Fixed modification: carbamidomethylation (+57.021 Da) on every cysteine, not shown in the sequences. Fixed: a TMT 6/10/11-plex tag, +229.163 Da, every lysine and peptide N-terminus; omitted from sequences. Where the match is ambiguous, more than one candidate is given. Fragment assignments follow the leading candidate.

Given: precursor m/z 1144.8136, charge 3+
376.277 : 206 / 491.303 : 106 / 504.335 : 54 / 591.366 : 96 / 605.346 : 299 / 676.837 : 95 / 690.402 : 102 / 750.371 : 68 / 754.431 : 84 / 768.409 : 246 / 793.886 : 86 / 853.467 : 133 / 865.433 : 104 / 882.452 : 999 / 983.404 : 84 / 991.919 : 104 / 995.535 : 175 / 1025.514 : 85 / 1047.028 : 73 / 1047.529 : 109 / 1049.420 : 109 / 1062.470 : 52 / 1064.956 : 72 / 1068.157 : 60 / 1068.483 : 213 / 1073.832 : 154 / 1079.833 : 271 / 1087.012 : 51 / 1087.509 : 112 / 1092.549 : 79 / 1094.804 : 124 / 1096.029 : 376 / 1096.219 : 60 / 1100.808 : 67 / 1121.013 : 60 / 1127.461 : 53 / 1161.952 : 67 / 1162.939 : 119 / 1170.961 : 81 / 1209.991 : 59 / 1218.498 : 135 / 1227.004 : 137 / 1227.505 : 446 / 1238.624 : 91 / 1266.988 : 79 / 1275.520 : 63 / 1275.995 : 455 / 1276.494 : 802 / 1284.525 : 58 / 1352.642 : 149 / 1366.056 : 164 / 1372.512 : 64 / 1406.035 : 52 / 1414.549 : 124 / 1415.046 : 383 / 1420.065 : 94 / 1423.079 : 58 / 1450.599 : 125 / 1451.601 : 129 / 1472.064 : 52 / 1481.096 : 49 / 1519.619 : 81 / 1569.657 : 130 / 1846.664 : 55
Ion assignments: 376.277 [y1 +K]; 491.303 [y2 +D]; 605.346 [y3 +N]; 768.409 [y4 +Y]; 882.452 [y5 +N]; 995.535 [y6 +I]; 1238.624 [y8 +EN]; 676.837 [y9++ +N]; 750.371 [y10++ +F]; 793.886 [y11++ +S]; 991.919 [y14++ +S[Phospho]DN]; 690.402 [b4]; 853.467 [b5 +Y]; 1025.514 [b7 +GD]; 1450.599 [b10 +DT[Phospho]E]; 1846.664 [b13 +S[Phospho]DN]; 865.433 [y5-NH3]; 1092.549 [y7-NH3]; 983.404 [y14-NH3++]; 1519.619 [b11-H3PO4]; 1451.601 [b10 isotope]
Assignment: AFLEYGDDT[Phospho]ES[Phospho]DNSFNENINYNDK
Certainty: moderate, 65%
Could also be: AFLEYGDDT[Phospho]ESDNS[Phospho]FNENINYNDK, very low, 30%
The fragments leave the site open.
Protein: Uncharacterized protein (PF3D7_1354900, Q8IDF2) | Observed mass: 3431.419 Da

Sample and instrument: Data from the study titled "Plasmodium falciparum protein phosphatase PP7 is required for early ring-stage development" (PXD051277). The biological source of the sample is Plasmodium falciparum 3D7. The sample: strain: 3D7 DiCre PP7-HA:loxP; material: schizonts (saponin-lysed parasite pellet); medium: RPMI 1640 with Albumax II in human erythrocytes; extract: SMOAC phosphopeptide enrichment, basic reversed-phase fractionation; tmt channels: vehicle (DMSO) vs rapamycin-induced PP7 disruption, 5 each; fraction: fraction 4. Protease for the digest: trypsin. Which instrument and fragmentation? Orbitrap Eclipse and CID.